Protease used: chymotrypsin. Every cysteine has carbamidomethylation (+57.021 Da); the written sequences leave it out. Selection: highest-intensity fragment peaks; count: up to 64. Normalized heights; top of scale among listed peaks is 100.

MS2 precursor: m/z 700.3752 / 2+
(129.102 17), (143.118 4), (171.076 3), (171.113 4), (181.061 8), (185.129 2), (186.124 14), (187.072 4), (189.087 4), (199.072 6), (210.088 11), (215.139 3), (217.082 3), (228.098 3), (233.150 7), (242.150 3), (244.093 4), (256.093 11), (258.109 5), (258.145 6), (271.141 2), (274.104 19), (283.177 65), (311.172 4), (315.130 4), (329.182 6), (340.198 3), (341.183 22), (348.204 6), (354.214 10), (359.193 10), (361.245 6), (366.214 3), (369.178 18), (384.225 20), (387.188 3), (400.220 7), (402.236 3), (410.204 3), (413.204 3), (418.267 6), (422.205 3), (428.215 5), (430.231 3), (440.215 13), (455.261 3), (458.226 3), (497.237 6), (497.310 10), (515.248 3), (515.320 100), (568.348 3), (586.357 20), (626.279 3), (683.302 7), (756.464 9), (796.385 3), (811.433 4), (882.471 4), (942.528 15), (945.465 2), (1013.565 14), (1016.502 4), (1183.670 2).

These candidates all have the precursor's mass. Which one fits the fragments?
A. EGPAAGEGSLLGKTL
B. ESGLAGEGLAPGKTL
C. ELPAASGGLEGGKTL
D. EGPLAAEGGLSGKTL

B, i.e. ESGLAGEGLAPGKTL. b and y ions matched to peaks: 4 for A, 14 for B, 3 for C and 4 for D.

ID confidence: secure
Peak labels: 143.118 -> int GL-CO | 171.113 -> int GL | 185.129 -> int LA | 186.124 -> int GK | 187.072 -> int GE | 189.087 -> a2 | 199.072 -> b2-H2O | 215.139 -> y2-H2O | 217.082 -> b2 | 233.150 -> y2 | 242.150 -> int GLA | 244.093 -> int GEG | 256.093 -> b3-H2O | 258.109 -> int AGE | 258.145 -> int SGL | 274.104 -> b3 | 283.177 -> int PGK | 315.130 -> int AGEG | 329.182 -> int SGLA | 354.214 -> int APGK | 359.193 -> a4 | 361.245 -> y3 | 369.178 -> b4-H2O | 384.225 -> int PGKT | 387.188 -> b4 | 418.267 -> y4 | 430.231 -> a5 | 440.215 -> b5-H2O | 458.226 -> b5 | 497.237 -> b6-H2O | 497.310 -> y5-H2O | 515.248 -> b6 | 515.320 -> y5 | 568.348 -> y6-H2O | 586.357 -> y6 | 626.279 -> b7-H2O | 683.302 -> b8-H2O | 756.464 -> y8 | 796.385 -> b9-H2O | 942.528 -> y10 | 1013.565 -> y11 | 1183.670 -> y13